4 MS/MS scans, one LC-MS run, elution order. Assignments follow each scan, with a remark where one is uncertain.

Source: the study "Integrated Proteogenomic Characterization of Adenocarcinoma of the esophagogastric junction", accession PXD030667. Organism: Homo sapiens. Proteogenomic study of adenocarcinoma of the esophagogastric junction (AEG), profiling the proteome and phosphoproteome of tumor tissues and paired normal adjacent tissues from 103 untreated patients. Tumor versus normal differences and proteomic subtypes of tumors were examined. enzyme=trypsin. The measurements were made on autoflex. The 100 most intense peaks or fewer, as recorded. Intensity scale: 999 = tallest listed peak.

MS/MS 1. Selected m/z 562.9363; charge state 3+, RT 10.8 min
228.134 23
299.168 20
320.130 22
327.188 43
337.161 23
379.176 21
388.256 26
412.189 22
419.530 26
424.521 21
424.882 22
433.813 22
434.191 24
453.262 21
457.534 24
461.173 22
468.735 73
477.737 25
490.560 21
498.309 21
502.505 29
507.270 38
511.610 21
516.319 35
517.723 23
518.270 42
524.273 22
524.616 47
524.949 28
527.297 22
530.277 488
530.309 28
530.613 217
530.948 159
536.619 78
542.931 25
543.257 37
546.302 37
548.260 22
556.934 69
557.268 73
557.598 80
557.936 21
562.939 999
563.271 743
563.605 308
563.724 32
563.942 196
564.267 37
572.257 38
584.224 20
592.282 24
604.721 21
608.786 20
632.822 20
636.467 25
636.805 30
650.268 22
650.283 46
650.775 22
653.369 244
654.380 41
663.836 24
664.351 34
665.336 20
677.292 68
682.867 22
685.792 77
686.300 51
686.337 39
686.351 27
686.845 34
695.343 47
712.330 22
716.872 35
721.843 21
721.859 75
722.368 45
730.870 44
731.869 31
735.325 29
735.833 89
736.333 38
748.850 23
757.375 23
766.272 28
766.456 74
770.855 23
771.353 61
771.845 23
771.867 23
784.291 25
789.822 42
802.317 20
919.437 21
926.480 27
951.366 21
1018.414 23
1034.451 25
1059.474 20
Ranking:
1. RGS[Phospho]NTTSHLHQAVAK [low]
2. RGSNT[Phospho]TSHLHQAVAK [very low]
3. RGSNTTS[Phospho]HLHQAVAK [very low]
4. RGSNTT[Phospho]SHLHQAVAK [very low]
Precursor neutral mass: 1685.787 Da
Fragment ions for the first candidate:
| m/z | ion |
|---|---|
| 388.26 | y4 |
| 516.32 | y5 |
| 653.37 | y6 |
| 327.19 | y6^2 |
| 766.46 | y7 |
| 546.30 | y10^2 |
| 784.29 | b7 |
| 1034.45 | b9 |
| 517.72 | b9^2 |
| 650.28 | b11^2 |
| 685.79 | b12^2 |
| 735.33 | b13^2 |
| 770.86 | b14^2 |
| 716.87 | y14-H3PO4^2 |
| 412.19 | b8-H3PO4^2 |
| 468.74 | b9-H3PO4^2 |
| 677.29 | b12-NH3^2 |
| 686.35 | b13-H3PO4^2 |
| 721.86 | b14-H3PO4^2 |
| 530.28 | parent-H3PO4^3 |
| 556.93 | parent-H2O^3 |
| 562.94 | parent^3 |
| 337.16 | HQA internal |
| 530.61 | parent-H3PO4^3+i |
| 530.95 | parent-H3PO4^3+2i |
| 557.27 | parent-H2O^3+i |
| 557.60 | parent-H2O^3+2i |
| 557.94 | parent-H2O^3+3i |
| 563.27 | parent^3+i |
| 563.61 | parent^3+2i |
| 563.94 | parent^3+3i |
| 686.30 | b12^2+i |
| 722.37 | b14-H3PO4^2+i |

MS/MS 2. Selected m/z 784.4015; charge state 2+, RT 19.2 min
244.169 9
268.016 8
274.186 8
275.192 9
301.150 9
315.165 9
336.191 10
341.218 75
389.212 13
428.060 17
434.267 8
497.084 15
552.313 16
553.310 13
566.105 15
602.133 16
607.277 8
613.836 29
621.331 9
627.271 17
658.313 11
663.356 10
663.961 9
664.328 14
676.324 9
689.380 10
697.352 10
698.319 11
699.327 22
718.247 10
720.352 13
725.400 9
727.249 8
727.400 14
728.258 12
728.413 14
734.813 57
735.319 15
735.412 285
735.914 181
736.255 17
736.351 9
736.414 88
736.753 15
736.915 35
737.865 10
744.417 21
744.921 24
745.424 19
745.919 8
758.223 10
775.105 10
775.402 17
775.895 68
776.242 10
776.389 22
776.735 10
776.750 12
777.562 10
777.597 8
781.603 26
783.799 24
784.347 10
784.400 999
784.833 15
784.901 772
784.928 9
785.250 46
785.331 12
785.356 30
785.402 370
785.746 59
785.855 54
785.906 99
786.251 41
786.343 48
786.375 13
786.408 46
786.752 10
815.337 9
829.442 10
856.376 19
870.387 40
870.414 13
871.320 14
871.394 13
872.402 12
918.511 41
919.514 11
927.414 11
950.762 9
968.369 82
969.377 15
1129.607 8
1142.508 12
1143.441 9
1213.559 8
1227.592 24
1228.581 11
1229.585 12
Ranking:
1. GRPPAEKLS[Phospho]PNPPK [fairly high]
Modified residues: phosphorylation on S9; Chemical formula: C66H111N20O22P; Calculated monoisotopic mass: 1566.7919 Da; Precursor error: -2.2 ppm; Precursor neutral mass: 1566.788 Da
Fragment ions:
| m/z | ion |
|---|---|
| 244.17 | y2 |
| 341.22 | y3 |
| 552.31 | y5 |
| 1227.59 | b11 |
| 621.33 | y6-H3PO4 |
| 918.51 | b9-H3PO4 |
| 1129.61 | b11-H3PO4 |
| 613.84 | b12-H3PO4^2 |
| 735.41 | parent-H3PO4^2 |
| 775.40 | parent-H2O^2 |
| 775.90 | parent-NH3^2 |
| 784.40 | parent^2 |
| 735.91 | parent-H3PO4^2+i |
| 736.41 | parent-H3PO4^2+2i |
| 736.92 | parent-H3PO4^2+3i |
| 784.90 | parent^2+i |
| 919.51 | b9-H3PO4+i |

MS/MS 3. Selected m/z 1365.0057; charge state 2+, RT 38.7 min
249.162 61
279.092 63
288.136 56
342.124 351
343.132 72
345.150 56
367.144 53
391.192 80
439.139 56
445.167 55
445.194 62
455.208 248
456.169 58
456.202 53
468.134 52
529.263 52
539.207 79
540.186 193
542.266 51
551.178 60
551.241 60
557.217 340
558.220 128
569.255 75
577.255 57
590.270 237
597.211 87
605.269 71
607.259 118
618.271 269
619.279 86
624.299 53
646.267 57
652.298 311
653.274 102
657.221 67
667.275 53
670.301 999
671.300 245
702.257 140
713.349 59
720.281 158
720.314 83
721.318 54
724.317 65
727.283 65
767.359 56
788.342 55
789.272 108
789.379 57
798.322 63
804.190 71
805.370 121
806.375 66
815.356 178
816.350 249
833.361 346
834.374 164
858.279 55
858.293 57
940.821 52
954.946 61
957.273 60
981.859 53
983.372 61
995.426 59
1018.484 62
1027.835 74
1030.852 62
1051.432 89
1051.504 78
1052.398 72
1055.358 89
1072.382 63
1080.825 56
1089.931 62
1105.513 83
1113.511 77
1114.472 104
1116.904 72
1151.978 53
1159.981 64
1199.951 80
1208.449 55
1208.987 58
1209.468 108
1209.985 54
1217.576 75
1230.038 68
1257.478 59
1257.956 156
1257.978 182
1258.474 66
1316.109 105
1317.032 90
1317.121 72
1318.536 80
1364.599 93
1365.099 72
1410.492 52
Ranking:
1. TNPEDIYPSNPTDDDVS[Phospho]SGS[Phospho]SSER [very low]
2. TNPEDIYPSNPTDDDVS[Phospho]S[Phospho]GSSSER [very low]
3. TNPEDIYPSNPTDDDVS[Phospho]SGSS[Phospho]SER [very low]
Precursor neutral mass: 2727.997 Da
Fragment ions for the first candidate:
| m/z | ion |
|---|---|
| 391.19 | y3 |
| 702.26 | y6 |
| 789.27 | y7 |
| 1055.36 | y9 |
| 1257.48 | y22^2 |
| 557.22 | b5 |
| 670.30 | b6 |
| 833.36 | b7 |
| 858.29 | y8-H3PO4 |
| 1072.38 | y10-H3PO4 |
| 1199.95 | y21-H2O^2 |
| 1208.45 | y22-H3PO4^2 |
| 539.21 | b5-H2O |
| 540.19 | b5-NH3 |
| 652.30 | b6-H2O |
| 653.27 | b6-NH3 |
| 815.36 | b7-H2O |
| 816.35 | b7-NH3 |
| 1114.47 | b10-NH3 |
| 805.37 | a7 |
| 456.17 | NPED internal |
| 618.27 | PEDIY internal |
| 558.22 | b5+i |
| 619.28 | PEDIY internal+i |
| 671.30 | b6+i |
| 806.38 | a7+i |

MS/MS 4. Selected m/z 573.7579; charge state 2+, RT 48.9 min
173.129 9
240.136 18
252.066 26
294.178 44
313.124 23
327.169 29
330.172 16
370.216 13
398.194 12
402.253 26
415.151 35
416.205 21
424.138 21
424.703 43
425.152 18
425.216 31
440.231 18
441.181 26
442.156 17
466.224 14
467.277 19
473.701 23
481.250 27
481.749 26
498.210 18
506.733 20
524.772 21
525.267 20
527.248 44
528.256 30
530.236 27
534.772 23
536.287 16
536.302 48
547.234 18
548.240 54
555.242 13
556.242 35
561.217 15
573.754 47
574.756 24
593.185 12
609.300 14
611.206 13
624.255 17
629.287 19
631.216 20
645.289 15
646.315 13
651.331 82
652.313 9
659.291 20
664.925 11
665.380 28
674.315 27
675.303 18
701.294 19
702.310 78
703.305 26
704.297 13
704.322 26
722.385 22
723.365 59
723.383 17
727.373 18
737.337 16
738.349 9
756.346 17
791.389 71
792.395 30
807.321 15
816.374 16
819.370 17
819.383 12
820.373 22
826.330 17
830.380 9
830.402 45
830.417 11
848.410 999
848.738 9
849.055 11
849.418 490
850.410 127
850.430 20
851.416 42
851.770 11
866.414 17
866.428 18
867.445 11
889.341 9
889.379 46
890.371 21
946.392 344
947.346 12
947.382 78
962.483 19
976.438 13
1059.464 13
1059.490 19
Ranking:
1. SLGS[Phospho]ADELFK [high]
Modified residues: phosphorylation on S4; Chemical formula: C47H76N11O20P; Calculated monoisotopic mass: 1145.5006 Da; Precursor error: +0.6 ppm; Precursor neutral mass: 1145.501 Da
Fragment ions:
| m/z | ion |
|---|---|
| 294.18 | y2 |
| 536.30 | y4 |
| 651.33 | y5 |
| 722.39 | y6 |
| 889.38 | y7 |
| 946.39 | y8 |
| 473.70 | y8^2 |
| 1059.46 | y9 |
| 530.24 | y9^2 |
| 611.21 | b6 |
| 791.39 | y7-H3PO4 |
| 848.41 | y8-H3PO4 |
| 424.70 | y8-H3PO4^2 |
| 481.25 | y9-H3PO4^2 |
| 240.14 | b3-H2O |
| 327.17 | b4-H3PO4 |
| 398.19 | b5-H3PO4 |
| 593.19 | b6-H2O |
| 173.13 | a2 |
| 524.77 | parent-H3PO4^2 |
| 573.75 | parent^2 |
| 481.75 | y9-H3PO4^2+i |
| 723.38 | y6+i |
| 792.40 | y7-H3PO4+i |
| 849.42 | y8-H3PO4+i |